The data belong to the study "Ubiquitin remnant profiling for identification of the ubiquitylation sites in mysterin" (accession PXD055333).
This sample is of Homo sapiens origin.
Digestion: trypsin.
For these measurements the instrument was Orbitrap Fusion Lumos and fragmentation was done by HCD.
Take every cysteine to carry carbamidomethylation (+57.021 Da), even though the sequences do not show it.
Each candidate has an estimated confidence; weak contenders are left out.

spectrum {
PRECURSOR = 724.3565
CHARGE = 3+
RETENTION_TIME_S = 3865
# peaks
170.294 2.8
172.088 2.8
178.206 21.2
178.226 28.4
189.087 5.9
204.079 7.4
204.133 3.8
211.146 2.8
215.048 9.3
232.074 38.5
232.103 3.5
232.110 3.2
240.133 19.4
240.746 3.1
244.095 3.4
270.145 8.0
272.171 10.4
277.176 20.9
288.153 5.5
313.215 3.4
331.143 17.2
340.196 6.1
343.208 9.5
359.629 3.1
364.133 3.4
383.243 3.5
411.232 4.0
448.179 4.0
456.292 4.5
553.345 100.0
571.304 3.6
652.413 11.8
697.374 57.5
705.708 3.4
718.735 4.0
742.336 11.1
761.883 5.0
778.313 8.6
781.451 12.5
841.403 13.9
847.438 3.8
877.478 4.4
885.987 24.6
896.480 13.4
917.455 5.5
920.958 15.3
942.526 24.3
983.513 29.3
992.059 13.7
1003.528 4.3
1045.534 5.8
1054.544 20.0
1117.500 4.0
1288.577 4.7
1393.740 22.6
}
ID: ACVFGNEPK(gg)ASDEVPLAPR, confident, 99%
Modified residues: a diglycine remnant of ubiquitin on K9
Monoisotopic mass: 2170.0477 Da
Precursor error: -0.0 ppm
Bonds covered: 12 of 18
Taxon: Homo sapiens
Peak identities: y2+ (272.171); y3+ (343.208); y4+ (456.292); y5+ (553.345); y5++ (277.176); y6+ (652.413); y7+ (781.451); y8+ (896.480); y9+ (983.513); y10+ (1054.544); y12+ (1393.740); y12++ (697.374); y16++ (920.958); b2+ (232.074); b3+ (331.143); b7+ (778.313); b9+ (1117.500); a2+ (204.079); int. PK(gg) (340.196); int. PK(gg)A (411.232); int. FGNE (448.179); int. PK(gg)ASDE (742.336)